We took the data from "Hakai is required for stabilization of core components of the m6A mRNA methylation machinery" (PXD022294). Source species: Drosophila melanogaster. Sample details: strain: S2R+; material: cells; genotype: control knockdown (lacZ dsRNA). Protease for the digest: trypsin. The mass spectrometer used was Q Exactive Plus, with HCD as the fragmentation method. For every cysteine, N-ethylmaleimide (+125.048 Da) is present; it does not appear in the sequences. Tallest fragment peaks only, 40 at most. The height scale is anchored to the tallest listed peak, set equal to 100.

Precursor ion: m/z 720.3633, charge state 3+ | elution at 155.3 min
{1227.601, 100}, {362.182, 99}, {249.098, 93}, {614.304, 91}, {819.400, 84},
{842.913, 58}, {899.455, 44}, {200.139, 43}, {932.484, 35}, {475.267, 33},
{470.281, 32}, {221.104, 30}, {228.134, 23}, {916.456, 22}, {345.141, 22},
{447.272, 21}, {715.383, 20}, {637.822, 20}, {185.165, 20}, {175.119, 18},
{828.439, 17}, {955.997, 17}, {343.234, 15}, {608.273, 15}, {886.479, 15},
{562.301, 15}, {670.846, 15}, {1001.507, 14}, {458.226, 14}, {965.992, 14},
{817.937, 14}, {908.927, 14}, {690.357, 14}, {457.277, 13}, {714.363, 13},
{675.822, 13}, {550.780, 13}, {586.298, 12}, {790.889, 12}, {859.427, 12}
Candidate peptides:
1. [-17.0265]-QHLLSQELPEDWDKNPVK (0.99)
Chemical formula: C97H147N25O31
Theoretical neutral mass: 2158.0695 Da
Mass error: -0.7 ppm
Intensity explained: 74%
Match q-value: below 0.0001
From protein: Protein disulfide-isomerase (Pdi, P54399)
Location: 353-370
Taxon: Drosophila melanogaster
Order taken from the database: Q1-H2, P9-E10, W12-K14, P16-K18
Marked peaks:
m/z 221.104: a2
m/z 249.098: b2
m/z 343.234: y3
m/z 345.141: int. SQE
m/z 362.182: b3
m/z 447.272: a4
m/z 457.277: y4
m/z 458.226: int. LSQE
m/z 475.267: b4
m/z 562.301: b5
m/z 614.304: y10++
m/z 670.846: y11++
m/z 690.357: b6
m/z 714.363: prec-H2O+++
m/z 790.889: y13-NH3++
m/z 819.400: b7
m/z 842.913: y14++
m/z 886.479: y7
m/z 899.455: y15++
m/z 908.927: b15++
m/z 932.484: b8
m/z 955.997: y16++
m/z 1001.507: y8
m/z 1227.601: y10